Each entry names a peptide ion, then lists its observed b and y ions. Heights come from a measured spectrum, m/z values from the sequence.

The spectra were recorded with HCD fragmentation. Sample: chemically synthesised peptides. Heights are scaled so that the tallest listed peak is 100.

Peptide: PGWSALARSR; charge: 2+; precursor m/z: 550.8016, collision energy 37
155.081[60%] b2
175.119[100%] y1
262.151[20%] y2
341.161[35%] b3
380.725[11%] y7++
428.193[23%] b4
473.764[62%] y8++
489.289[17%] y4
499.230[11%] b5
502.275[54%] y9++
612.314[16%] b6
673.410[24%] y6
760.442[50%] y7
946.522[15%] y8
1003.543[31%] y9

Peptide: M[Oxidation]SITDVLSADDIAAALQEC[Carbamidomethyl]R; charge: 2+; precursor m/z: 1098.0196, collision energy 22
175.119[5%] y1
235.075[3%] b2
335.150[9%] y2
348.159[10%] b3
449.206[5%] b4
464.192[19%] y3
564.233[14%] b5
592.251[43%] y4
663.302[31%] b6
705.335[36%] y5
776.372[79%] y6
776.386[79%] b7
847.409[45%] y7
863.418[14%] b8
918.446[51%] y8
934.455[13%] b9
980.986[3%] y18++
1031.530[17%] y9
1049.482[3%] b10
1146.557[16%] y10
1164.509[12%] b11
1261.584[45%] y11
1277.593[26%] b12
1332.621[33%] y12
1348.630[21%] b13
1419.653[100%] y13
1419.667[100%] b14
1490.704[18%] b15
1532.737[52%] y14
1603.788[19%] b16
1631.806[9%] y15
1731.847[4%] b17
1746.833[10%] y16
1847.880[15%] y17

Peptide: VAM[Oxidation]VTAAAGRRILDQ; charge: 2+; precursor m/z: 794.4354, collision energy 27
147.076[6%] y1
171.113[1%] b2
262.103[2%] y2
318.148[3%] b3
375.187[1%] y3
535.807[1%] y10++
550.803[1%] b11++
607.345[1%] b12++
635.865[1%] y12++
660.339[1%] b7
663.887[3%] b13++
721.401[100%] b14++
731.376[1%] b8
744.901[2%] y14++